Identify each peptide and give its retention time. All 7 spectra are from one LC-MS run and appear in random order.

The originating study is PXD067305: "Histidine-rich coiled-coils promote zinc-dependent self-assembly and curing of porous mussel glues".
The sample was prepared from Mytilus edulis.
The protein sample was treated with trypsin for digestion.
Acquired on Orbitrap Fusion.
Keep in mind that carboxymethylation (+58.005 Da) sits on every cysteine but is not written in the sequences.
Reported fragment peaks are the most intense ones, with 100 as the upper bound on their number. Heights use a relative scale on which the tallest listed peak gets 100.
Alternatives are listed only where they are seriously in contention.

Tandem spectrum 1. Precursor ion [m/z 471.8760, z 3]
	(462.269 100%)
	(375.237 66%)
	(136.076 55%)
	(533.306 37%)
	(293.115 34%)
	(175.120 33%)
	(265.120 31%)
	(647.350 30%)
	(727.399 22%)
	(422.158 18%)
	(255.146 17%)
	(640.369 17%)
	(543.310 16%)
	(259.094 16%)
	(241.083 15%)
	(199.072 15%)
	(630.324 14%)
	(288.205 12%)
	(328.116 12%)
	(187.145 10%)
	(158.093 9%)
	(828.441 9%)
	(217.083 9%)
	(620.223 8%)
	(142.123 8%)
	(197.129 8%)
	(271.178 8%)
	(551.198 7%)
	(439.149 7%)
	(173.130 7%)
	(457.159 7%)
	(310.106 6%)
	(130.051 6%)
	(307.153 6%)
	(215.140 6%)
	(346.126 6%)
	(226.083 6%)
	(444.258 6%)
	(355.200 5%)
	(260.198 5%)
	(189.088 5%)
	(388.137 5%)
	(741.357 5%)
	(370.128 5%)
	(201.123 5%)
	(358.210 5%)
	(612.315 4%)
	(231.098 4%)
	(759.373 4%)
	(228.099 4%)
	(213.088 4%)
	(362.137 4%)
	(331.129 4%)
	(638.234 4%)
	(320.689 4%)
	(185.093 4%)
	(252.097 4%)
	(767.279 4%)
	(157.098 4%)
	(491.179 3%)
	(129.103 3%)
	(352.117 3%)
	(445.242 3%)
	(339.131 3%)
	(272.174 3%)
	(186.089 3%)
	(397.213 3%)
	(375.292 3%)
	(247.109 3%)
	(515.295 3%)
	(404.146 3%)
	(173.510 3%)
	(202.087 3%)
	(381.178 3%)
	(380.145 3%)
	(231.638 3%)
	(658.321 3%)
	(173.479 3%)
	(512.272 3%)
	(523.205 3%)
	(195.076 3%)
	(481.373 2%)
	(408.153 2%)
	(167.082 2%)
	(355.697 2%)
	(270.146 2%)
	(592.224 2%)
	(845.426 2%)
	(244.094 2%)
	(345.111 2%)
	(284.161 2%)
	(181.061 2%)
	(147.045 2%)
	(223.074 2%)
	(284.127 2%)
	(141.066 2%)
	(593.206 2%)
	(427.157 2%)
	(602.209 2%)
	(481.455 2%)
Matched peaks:
- 462.269: y4
- 375.237: y3
- 136.076: imm Y
- 533.306: y5
- 293.115: b2
- 175.120: y1
- 265.120: a2
- 647.350: y6
- 422.158: b3
- 259.094: internal EE
- 241.083: internal EE-18
- 199.072: internal ES-18
- 630.324: y6-17
- 288.205: y2
- 328.116: internal EES-18
- 158.093: y1-17
- 217.083: internal ES
- 620.223: b5-18
- 271.178: y2-17
- 551.198: b4
- 173.130: internal SL-28
- 346.126: internal EES
- 226.083: internal EN-18
- 444.258: y4-18
- 189.088: internal ES-28
- 388.137: internal EEE
- 370.128: internal EEE-18
- 201.123: internal SL
- 358.210: y3-17
- 231.098: internal EE-28
- 759.373: y7-17
- 331.129: internal SEN
- 638.234: b5
- 767.279: b6
- 445.242: y4-17
- 186.089: internal NA
- 515.295: y5-18
- 404.146: b3-18
- 231.638: y4^2+
- 523.205: a4
- 244.094: internal EN
Candidate: YEEESENASSLR (confidence 99%)
Elution time: 29.5 minutes

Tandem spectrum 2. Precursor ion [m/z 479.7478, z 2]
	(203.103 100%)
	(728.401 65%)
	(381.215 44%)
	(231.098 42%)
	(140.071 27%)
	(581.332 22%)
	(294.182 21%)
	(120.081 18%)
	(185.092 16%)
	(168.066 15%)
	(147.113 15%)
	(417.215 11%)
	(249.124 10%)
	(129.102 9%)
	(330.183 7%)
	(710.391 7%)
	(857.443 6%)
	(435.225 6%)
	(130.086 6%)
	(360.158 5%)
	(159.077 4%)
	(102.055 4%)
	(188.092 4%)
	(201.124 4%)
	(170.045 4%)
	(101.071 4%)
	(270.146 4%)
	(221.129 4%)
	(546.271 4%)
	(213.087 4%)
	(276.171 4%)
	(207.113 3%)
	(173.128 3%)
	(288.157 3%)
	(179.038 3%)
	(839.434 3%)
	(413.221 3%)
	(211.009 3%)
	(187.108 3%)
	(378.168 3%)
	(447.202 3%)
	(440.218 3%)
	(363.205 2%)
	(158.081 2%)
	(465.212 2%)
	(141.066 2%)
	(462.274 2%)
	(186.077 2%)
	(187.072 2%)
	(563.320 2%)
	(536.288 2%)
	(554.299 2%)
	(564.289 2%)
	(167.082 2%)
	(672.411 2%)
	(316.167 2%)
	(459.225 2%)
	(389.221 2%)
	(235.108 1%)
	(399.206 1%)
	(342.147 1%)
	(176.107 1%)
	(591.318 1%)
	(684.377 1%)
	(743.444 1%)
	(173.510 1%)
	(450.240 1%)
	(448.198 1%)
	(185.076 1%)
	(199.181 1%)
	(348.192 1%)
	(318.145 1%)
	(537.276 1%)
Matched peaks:
- 203.103: a2
- 728.401: y6
- 381.215: y3
- 231.098: b2
- 581.332: y5
- 294.182: y2
- 120.081: imm F
- 147.113: y1
- 249.124: internal FT
- 129.102: y1-18
- 330.183: internal FTV-18
- 710.391: y6-18
- 857.443: y7
- 435.225: internal FTVS
- 130.086: y1-17
- 360.158: b3-18
- 102.055: imm E
- 201.124: internal TV
- 270.146: internal TVS-18
- 221.129: internal FT-28
- 213.087: b2-18
- 276.171: y2-18
- 207.113: internal SF-28
- 173.128: internal TV-28
- 288.157: internal TVS
- 839.434: y7-18
- 187.108: internal VS
- 378.168: b3
- 363.205: y3-18
- 462.274: y4-18
- 563.320: y5-18
- 235.108: internal SF
- 348.192: internal FTV
Candidate: TEFTVSFK (confidence 99%)
Elution time: 44.8 minutes

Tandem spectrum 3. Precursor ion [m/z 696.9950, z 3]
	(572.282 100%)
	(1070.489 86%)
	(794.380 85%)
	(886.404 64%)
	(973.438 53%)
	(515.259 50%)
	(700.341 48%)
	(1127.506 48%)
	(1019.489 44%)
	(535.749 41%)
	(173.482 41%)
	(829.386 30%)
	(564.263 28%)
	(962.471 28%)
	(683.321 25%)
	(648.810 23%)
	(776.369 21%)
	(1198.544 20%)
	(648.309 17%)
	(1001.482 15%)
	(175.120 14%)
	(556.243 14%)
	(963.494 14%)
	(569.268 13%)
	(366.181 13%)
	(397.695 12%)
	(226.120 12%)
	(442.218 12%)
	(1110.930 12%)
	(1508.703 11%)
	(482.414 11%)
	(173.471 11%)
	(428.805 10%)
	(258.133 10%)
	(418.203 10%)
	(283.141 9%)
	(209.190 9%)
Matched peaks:
- 572.282: y6
- 1070.489: y11
- 794.380: b10
- 886.404: y9
- 973.438: y10
- 515.259: y5
- 700.341: y7
- 1127.506: y12
- 1019.489: b13
- 535.749: y11^2+
- 829.386: y8
- 564.263: y12^2+
- 962.471: b12
- 683.321: y7-17
- 648.810: y14^2+ iso1
- 776.369: b10-18
- 1198.544: y13
- 648.309: y14^2+
- 1001.482: b13-18
- 175.120: y1
- 569.268: b7
- 366.181: b5-18
- 226.120: internal GPA
- 258.133: y5^2+
- 418.203: y4
- 283.141: internal QGP
Candidate: GPTGAQGPAGPAGPSGEQGPGGER (confidence 99%)
Elution time: 30.2 minutes

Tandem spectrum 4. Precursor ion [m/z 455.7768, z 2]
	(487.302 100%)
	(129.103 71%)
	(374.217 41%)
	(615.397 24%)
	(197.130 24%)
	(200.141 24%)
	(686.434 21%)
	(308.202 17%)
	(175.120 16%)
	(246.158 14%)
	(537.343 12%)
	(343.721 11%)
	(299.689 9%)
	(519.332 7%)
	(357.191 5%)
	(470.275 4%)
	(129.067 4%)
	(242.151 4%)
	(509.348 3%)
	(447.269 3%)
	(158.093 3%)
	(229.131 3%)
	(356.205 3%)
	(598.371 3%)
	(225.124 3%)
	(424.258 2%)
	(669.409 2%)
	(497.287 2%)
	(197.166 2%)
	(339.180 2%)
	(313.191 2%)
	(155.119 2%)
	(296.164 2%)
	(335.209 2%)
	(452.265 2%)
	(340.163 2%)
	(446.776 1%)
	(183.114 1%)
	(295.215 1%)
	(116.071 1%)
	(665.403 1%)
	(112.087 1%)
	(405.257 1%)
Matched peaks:
- 487.302: y4
- 374.217: y3
- 615.397: y5
- 197.130: a2
- 200.141: internal AK
- 686.434: y6
- 308.202: y5^2+
- 175.120: y1
- 246.158: y2
- 537.343: b5
- 343.721: y6^2+
- 299.689: y5-17^2+
- 519.332: b5-18
- 357.191: y3-17
- 470.275: y4-17
- 242.151: internal LQ
- 509.348: a5
- 447.269: parent-17^2+
- 158.093: y1-17
- 229.131: y2-17
- 356.205: y3-18
- 598.371: y5-17
- 225.124: b2
- 424.258: b4
- 669.409: y6-17
- 313.191: internal LQA
- 296.164: b3
- 335.209: y6-17^2+
- 446.776: parent-18^2+
- 665.403: b6
- 112.087: imm R-17
Candidate: [Gln->pyro-Glu]-QIAKLQAR (confidence 99%)
Elution time: 33.6 minutes

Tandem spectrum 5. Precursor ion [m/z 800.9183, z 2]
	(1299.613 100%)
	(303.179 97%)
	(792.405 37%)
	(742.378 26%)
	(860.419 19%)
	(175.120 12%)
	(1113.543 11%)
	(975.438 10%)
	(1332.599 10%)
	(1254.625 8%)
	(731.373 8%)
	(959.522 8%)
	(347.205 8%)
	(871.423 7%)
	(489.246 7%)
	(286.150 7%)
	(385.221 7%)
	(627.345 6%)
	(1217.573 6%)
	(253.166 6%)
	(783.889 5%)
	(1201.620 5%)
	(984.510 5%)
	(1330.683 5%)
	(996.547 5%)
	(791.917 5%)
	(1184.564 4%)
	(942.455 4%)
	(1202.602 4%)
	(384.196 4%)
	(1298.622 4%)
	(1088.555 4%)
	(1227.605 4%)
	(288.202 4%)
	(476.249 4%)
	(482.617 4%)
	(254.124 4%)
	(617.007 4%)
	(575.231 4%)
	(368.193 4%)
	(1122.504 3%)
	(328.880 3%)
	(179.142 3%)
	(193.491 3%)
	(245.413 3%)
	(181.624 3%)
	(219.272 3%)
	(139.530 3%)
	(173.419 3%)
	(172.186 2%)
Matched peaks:
- 792.405: parent-17^2+
- 175.120: y1
- 1254.625: b10
- 959.522: y8
- 347.205: y3
- 1201.620: y10
- 1330.683: y11
- 996.547: b8
- 791.917: parent-18^2+
- 1088.555: y9
- 476.249: y4
- 254.124: b2-17
Candidate: NRELELQLEEATR (confidence 99%)
Elution time: 41.4 minutes

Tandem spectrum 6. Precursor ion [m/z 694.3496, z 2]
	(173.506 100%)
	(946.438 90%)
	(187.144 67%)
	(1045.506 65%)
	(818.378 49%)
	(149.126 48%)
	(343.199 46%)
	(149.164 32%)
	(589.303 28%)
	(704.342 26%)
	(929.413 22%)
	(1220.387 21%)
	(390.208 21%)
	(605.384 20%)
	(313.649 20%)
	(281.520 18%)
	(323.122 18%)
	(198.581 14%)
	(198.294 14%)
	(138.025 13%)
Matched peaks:
- 946.438: y8
- 187.144: a2
- 1045.506: y9
- 818.378: y7
- 343.199: b3
- 589.303: y5
- 929.413: y8-17
- 390.208: y3
Candidate: TLQVQNDQASQR (confidence 99%)
Elution time: 25.9 minutes

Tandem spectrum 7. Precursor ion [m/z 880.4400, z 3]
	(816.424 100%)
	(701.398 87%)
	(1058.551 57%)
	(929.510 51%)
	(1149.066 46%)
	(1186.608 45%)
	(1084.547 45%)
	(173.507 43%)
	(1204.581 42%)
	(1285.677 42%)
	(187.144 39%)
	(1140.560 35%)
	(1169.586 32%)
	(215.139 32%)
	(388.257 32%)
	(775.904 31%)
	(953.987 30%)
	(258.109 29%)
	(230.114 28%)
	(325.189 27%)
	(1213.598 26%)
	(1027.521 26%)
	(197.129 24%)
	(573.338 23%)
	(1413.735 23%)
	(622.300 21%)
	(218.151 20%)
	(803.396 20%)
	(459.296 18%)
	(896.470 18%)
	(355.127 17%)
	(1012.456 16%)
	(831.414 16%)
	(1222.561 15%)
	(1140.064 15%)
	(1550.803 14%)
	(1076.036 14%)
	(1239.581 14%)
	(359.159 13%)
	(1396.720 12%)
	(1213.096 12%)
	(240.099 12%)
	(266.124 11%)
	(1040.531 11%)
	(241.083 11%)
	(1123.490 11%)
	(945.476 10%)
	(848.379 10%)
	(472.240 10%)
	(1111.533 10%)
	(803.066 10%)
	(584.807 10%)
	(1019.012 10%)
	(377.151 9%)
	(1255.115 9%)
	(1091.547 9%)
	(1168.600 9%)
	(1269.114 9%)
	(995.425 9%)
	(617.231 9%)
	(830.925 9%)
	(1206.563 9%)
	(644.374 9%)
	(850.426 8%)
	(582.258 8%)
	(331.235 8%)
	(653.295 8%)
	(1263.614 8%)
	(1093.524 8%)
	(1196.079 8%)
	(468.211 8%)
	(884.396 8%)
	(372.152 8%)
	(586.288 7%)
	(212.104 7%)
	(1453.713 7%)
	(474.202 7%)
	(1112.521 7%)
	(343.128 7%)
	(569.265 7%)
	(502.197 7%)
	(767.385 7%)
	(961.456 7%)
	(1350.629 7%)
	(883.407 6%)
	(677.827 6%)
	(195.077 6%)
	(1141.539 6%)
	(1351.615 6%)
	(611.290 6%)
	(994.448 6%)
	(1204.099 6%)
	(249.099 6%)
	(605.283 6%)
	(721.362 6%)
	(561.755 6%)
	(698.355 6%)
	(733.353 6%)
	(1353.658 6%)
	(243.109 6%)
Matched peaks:
- 816.424: y9
- 701.398: y8
- 1058.551: y11
- 929.510: y10
- 1149.066: y21^2+
- 1186.608: y12
- 1084.547: y20^2+
- 1204.581: y22-17^2+
- 1285.677: y13
- 187.144: a2
- 1140.560: y21-17^2+
- 1169.586: y12-17
- 215.139: b2
- 388.257: y4
- 775.904: y15^2+
- 953.987: y18^2+
- 258.109: internal QE
- 230.114: internal TQ
- 325.189: b3-18
- 1213.598: y22^2+ iso1
- 1027.521: y19^2+
- 197.129: b2-18
- 573.338: y6
- 1413.735: y14
- 218.151: y2
- 459.296: y5
- 896.470: y17^2+
- 831.414: y16-17^2+
- 1140.064: y21-18^2+
- 1550.803: y15
- 1076.036: y20-17^2+
- 359.159: internal TQE
- 1396.720: y14-17
- 1213.096: y22^2+
- 240.099: internal QE-18
- 266.124: internal QH
- 1040.531: y11-18
- 945.476: y18-17^2+
- 848.379: b7
- 472.240: b4
- 584.807: y12-18^2+
- 1019.012: y19-17^2+
- 1255.115: y23-17^2+
- 1168.600: y12-18
- 830.925: y16-18^2+
- 644.374: y7
- 331.235: y3
- 1263.614: y23^2+
- 372.152: internal QEN
- 586.288: b5
- 212.104: internal TQ-18
- 1453.713: b12
- 569.265: b5-17
- 767.385: y15-17^2+
- 961.456: b8
- 677.827: b11^2+
- 1204.099: y22-18^2+
- 605.283: b10-17^2+
- 733.353: b6
- 243.109: internal GAN
Candidate: LTQENFDLQHQVQELDGANAGLAK (confidence 99%)
Elution time: 52.7 minutes